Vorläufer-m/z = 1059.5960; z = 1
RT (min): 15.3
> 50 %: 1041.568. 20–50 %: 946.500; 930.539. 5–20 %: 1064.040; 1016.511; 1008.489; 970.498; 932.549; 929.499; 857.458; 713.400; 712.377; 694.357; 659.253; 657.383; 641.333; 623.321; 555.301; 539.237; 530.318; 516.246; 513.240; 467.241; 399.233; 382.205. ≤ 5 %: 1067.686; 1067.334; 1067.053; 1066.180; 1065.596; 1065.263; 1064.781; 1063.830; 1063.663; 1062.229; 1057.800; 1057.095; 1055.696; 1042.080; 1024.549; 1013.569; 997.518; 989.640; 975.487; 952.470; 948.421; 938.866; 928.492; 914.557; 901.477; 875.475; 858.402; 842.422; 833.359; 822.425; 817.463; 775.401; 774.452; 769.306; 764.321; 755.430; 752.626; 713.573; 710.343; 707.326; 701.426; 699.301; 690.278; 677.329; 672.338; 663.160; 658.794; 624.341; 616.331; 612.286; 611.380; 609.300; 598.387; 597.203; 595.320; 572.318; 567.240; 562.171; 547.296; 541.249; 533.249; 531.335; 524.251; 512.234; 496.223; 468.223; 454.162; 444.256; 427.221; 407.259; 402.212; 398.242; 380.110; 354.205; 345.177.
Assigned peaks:
- b3, 399.233
- IMKA internal, 444.256
- b4-NH3, 513.240
- y5, 530.318
- b5-NH3, 641.333
- b6-NH3, 712.377
- y7, 774.452
- b7, 857.458
- b8, 928.492
- y8, 930.539
- p-H2O, 1041.568
Matches:
* ERIMKAQAL (0.99)
PTMs: none
Theoretical neutral mass: 1058.5906 Da
Bond coverage: 6 of 8
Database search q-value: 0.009
Order not fixed by the main ion series: K5-Q7

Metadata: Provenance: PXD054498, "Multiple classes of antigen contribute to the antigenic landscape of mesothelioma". The sample was taken from Homo sapiens. Conditions of this sample: material: pleural effusion cells; clinical group: epithelioid malignant pleural mesothelioma; extract: HLA class I peptides (W6/32 immunoprecipitation). Sample preparation did not include digestion with a protease. Mass spectrometer: Bruker Daltonics timsTOF series.